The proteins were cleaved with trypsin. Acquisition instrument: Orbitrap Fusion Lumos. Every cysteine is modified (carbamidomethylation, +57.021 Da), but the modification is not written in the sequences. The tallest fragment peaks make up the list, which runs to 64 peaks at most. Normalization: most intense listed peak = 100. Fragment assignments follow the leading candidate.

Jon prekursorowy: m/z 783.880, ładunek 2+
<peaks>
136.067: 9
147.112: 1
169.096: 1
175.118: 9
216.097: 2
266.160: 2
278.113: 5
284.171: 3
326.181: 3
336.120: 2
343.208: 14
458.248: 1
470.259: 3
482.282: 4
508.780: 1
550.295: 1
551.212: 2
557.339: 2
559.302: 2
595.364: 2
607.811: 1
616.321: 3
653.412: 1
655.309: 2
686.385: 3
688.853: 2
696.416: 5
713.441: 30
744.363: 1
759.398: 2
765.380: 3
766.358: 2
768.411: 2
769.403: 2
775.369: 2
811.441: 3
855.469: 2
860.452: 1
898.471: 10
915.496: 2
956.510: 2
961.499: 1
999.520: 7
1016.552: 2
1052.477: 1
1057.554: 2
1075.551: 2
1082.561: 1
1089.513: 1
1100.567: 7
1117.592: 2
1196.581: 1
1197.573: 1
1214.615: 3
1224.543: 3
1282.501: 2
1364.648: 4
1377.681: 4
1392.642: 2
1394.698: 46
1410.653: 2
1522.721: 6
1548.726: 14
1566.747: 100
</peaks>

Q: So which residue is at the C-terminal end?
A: Arginine, R.

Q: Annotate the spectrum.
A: 175.118 y1, 343.208 y3, 713.441 y6, 915.496 y8, 458.248 y8(2+), 1016.552 y9, 508.780 y9(2+), 1117.592 y10, 559.302 y10(2+), 616.321 y11(2+), 1394.698 y12, 336.120 b3, 551.212 b5, 1224.543 b11, 1392.642 b13, 326.181 y3-NH3, 482.282 y4-NH3, 595.364 y5-NH3, 696.416 y6-NH3, 811.441 y7-NH3, 898.471 y8-NH3, 999.520 y9-NH3, 1100.567 y10-NH3, 550.295 y10-H2O(2+), 1214.615 y11-NH3, 607.811 y11-NH3(2+), 1377.681 y12-NH3, 688.853 y12-H2O(2+), 1364.648 a13, 775.369 precursor-NH3(2+), 1566.747 precursor, 169.096 internal PA, 216.097 internal NT, 278.113 internal YN

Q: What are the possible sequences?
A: GDYNTTSDTLRPAR (very strong)

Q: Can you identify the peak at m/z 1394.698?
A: The ion y12 accounts for m/z 1394.698: the last 12 residues (YNTTSDTLRPAR), charge 1+.

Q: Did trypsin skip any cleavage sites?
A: Zero missed sites.